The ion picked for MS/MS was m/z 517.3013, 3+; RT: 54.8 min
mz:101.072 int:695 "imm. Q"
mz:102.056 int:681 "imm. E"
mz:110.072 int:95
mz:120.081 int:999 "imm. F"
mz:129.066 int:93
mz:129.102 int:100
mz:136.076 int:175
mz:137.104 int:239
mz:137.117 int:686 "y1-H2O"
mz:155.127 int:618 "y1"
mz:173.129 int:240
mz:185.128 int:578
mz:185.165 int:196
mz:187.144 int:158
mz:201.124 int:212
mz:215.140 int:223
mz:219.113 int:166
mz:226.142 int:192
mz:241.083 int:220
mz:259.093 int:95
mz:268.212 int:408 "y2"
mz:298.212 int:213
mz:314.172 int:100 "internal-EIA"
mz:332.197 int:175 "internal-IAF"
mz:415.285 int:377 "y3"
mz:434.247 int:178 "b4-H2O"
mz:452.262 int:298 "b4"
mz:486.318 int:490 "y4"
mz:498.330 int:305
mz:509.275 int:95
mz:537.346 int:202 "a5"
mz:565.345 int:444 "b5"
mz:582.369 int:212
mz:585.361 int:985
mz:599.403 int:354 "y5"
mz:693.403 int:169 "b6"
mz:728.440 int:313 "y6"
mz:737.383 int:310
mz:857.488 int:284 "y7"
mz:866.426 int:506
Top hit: K[Label:13C(6)15N(2)]VESLQEEIAFLK[Label:13C(6)15N(2)]
Est. probability: 0.99
Alternatives: none found
PTMs: a heavy SILAC label on K1 and a heavy SILAC label on K13; Elemental formula: C58[13C]12H116N12[15N]4O22; Calculated monoisotopic mass: 1548.8734 Da; Precursor error: +5.6 ppm; Share of listed intensity explained: 57%; Bonds covered: 9 of 12; Protein: Vimentin (VIM, P08670); Position in protein: 223-235; Neutral mass: 1548.882 Da; Order not shown by the fragments: K1-S4

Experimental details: Experimental condition: organism: Homo sapiens; hepatitis C virus; strain: Huh7.5; material: cell lysate streptavidin pull-down; extract: biotinylated proteins, streptavidin enrichment, in-gel trypsin digest. The protein sample was treated with trypsin for digestion. The instrument was Q Exactive, and the fragmentation method was HCD.